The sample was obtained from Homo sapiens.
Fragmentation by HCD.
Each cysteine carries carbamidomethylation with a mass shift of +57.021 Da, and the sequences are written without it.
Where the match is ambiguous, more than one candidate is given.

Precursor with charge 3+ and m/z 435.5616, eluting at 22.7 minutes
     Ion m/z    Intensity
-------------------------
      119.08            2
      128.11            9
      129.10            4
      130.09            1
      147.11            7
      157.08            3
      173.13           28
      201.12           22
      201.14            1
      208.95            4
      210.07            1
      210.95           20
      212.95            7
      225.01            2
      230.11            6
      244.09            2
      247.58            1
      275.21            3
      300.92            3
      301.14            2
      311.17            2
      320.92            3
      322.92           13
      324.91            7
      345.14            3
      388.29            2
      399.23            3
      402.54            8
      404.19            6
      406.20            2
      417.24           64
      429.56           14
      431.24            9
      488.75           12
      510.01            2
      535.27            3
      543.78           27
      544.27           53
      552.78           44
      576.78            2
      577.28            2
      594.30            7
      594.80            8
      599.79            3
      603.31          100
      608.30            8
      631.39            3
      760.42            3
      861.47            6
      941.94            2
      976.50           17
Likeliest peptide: VTQDTENELKK - very high
PTMs: none | Formula: C54H93N15O22 | Calculated monoisotopic mass: 1303.6620 Da | Precursor mass error: +0.8 ppm | Explained intensity: 69% | Backbone bonds with an ion: 9 of 10 | Measured neutral mass: 1303.663 Da | Residues the ladder does not order: N7-E8
Peak annotations:
147.11,y1
275.21,y2
388.29,y3
631.39,y5
760.42,y6
861.47,y7
431.24,y7²⁺
976.50,y8
488.75,y8²⁺
552.78,y9²⁺
603.31,y10²⁺
402.54,y10³⁺
201.12,b2
129.10,y1-H2O
130.09,y1-NH3
543.78,y9-H2O²⁺
544.27,y9-NH3²⁺
594.30,y10-H2O²⁺
311.17,b3-H2O
173.13,a2
429.56,p-H2O³⁺
230.11,int. TQ
244.09,int. QD
345.14,int. TQD
594.80,y10-H2O²⁺ 13C